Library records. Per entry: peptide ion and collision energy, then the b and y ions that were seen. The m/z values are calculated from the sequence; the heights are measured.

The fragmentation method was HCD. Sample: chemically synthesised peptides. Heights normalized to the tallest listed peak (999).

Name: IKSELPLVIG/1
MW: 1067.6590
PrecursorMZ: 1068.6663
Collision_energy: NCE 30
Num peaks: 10
242.19 160 b2
288.19 110 y3
458.26 480 b4
498.33 709 y5
571.34 649 b5
611.41 90 y6
668.40 230 b6
781.48 380 b7
880.55 999 b8
993.63 450 b9

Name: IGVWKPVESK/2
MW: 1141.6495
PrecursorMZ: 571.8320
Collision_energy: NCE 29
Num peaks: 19
147.11 150 y1
171.11 190 b2
234.14 589 y2
270.18 160 b3
363.19 70 y3
437.25 260 y7 2+
456.26 180 b4
462.26 10 y4
486.78 340 y8 2+
515.29 999 y9 2+
559.31 809 y5
584.36 60 b5
687.40 410 y6
780.48 50 b7
873.48 649 y7
909.52 310 b8
972.55 120 y8
996.55 90 b9
1029.57 220 y9

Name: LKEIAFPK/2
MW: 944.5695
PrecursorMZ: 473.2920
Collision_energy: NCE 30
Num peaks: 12
147.11 210 y1
242.19 70 b2
244.17 999 y2
371.23 50 b3
391.23 150 y3
462.27 90 y4
484.31 50 b4
555.35 150 b5
575.36 110 y5
702.42 470 b6
704.40 420 y6
799.47 30 b7

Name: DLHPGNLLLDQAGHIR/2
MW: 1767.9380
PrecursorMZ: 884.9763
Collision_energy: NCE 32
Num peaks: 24
175.12 70 y1
229.12 10 b2
288.20 20 y2
366.18 709 b3
425.26 20 y3
482.28 50 y4
520.25 20 b5
553.32 50 y5
634.29 30 b6
681.38 300 y6
702.39 150 y13 2+
747.38 20 b7
770.92 100 y14 2+
796.41 110 y7
827.46 10 y15 2+
860.46 40 b8
909.49 150 y8
1022.57 150 y9
1088.57 30 b10
1135.66 50 y10
1249.70 60 y11
1306.72 110 y12
1403.78 999 y13
1481.75 10 b14

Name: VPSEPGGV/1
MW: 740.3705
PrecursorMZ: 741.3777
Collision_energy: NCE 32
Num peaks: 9
197.13 80 b2
232.13 50 y3
284.16 50 b3
329.18 999 y4
413.20 320 b4
458.22 20 y5
567.28 30 b6
624.30 60 b7
642.31 230 y7

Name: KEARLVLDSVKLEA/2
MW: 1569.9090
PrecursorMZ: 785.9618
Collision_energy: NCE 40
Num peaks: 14
219.10 29 y2
405.76 57 b7 2+
460.28 86 y4
463.28 86 b8 2+
485.28 143 b4
506.79 143 b9 2+
598.37 57 b5
676.92 171 b12 2+
697.44 114 b6
810.52 86 b7
925.55 999 b8
1012.58 457 b9
1111.65 257 b10
1239.74 86 b11

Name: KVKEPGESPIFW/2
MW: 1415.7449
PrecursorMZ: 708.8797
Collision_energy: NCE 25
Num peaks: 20
205.10 280 y1
228.17 50 b2
352.17 799 y2
356.27 60 b3
428.23 10 b8 2+
476.76 90 b9 2+
485.31 210 b4
533.30 310 b10 2+
562.30 160 y4
606.83 999 b11 2+
649.33 100 y5
768.43 140 b7
855.46 190 b8
932.45 280 y8
952.51 20 b9
1061.49 50 y9
1065.59 799 b10
1189.59 80 y10
1212.66 270 b11
1288.66 40 y11

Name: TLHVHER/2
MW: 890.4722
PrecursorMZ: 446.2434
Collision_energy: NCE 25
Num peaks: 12
175.12 60 y1
215.14 50 b2
304.16 30 y2
339.18 999 y5 2+
352.20 180 b3
395.72 100 y6 2+
441.22 230 y3
451.27 50 b4
540.29 290 y4
588.33 10 b5
677.35 290 y5
717.37 20 b6

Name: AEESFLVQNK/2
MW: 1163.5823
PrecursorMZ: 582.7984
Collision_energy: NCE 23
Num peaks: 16
147.11 290 y1
201.09 999 b2
261.16 320 y2
330.13 390 b3
389.21 639 y3
417.16 220 b4
482.76 160 y8 2+
488.28 779 y4
547.28 240 y9 2+
564.23 120 b5
601.37 579 y5
677.31 330 b6
748.44 400 y6
776.38 340 b7
835.47 709 y7
964.51 749 y8